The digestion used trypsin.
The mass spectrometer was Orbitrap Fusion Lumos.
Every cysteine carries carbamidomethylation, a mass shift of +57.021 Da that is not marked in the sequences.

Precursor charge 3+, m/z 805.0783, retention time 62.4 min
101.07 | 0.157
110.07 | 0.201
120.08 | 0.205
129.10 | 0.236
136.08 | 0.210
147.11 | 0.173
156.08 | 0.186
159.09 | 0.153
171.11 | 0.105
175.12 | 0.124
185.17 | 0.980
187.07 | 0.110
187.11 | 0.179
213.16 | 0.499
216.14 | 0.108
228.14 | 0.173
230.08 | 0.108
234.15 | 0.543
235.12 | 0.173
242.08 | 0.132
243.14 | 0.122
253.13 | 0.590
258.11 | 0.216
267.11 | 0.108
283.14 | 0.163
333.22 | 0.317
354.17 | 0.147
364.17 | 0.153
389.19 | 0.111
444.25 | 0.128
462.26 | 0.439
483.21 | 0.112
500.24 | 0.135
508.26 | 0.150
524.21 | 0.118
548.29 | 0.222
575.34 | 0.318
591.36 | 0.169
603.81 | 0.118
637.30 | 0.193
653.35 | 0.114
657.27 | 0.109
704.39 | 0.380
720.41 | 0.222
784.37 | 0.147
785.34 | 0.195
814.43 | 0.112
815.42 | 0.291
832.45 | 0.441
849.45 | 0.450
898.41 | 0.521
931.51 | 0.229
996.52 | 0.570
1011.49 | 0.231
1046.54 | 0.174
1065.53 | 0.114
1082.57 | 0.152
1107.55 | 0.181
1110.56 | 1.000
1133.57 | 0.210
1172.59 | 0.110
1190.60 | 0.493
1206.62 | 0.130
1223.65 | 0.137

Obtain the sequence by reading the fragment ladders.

For precursor m/z 805.0783 and charge 3+: neutral mass 2412.213 Da.

y ions read from the C-terminal end; the starting point is water plus a proton (19.018):
y1 147.11: +128.09 = K
y2 234.15: +87.04 = S
y3 333.22: +99.07 = V
y4 462.26: +129.04 = E
y5 575.34: +113.08 = L/I
y6 704.39: +129.05 = E
y7 832.45: +128.06 = Q
y8 931.51: +99.06 = V
y9 1046.54: +115.03 = D
y10 1133.57: +87.03 = S
y11 1190.60: +57.03 = G
Difference between MH+ and the last y ion: 1222.62 = residues not identified by this step

b-ion series, N-terminus onward, starting at 1.007 (a proton):
b2 213.16: +212.15 = a gap that fits L/I + V (order open)
b 591.36: +378.20 = residues not identified by this step
b 720.41: +129.05 = E
b 849.45: +129.04 = E
b 996.52: +147.07 = F
b 1110.56: +114.04 = N
b 1223.65: +113.09 = L/I

Result: {212.15}{378.20}EEFNLGSDVQELEVSK, incomplete where a mass is shown. I and L are not distinguished.

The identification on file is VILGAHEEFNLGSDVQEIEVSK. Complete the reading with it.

Gap 212.15 -> VI (212.152)
Gap 378.20 -> LGAH (378.202)
Calculated mass 2412.217 Da; observed 2412.213 Da.

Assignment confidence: 99%
Fragment annotation:
- 101.07: imm Q
- 110.07: imm H
- 120.08: imm F
- 129.10: y1-H2O
- 147.11: y1
- 171.11: int(LG)
- 185.17: a2
- 187.11: int(VS)
- 213.16: b2
- 216.14: y2-H2O
- 228.14: int(NL)
- 234.15: y2
- 243.14: int(EI)
- 258.11: int(QE)
- 267.11: int(HE)
- 333.22: y3
- 444.25: y4-H2O
- 462.26: y4
- 500.24: int(QEIE)
- 575.34: y5
- 591.36: b6
- 603.81: b11-NH3^2
- 704.39: y6
- 720.41: b7
- 815.42: y7-NH3
- 832.45: y7
- 849.45: b8
- 931.51: y8
- 996.52: b9
- 1046.54: y9
- 1082.57: a10
- 1110.56: b10
- 1133.57: y10
- 1172.59: y11-H2O
- 1190.60: y11
- 1206.62: b11-NH3
- 1223.65: b11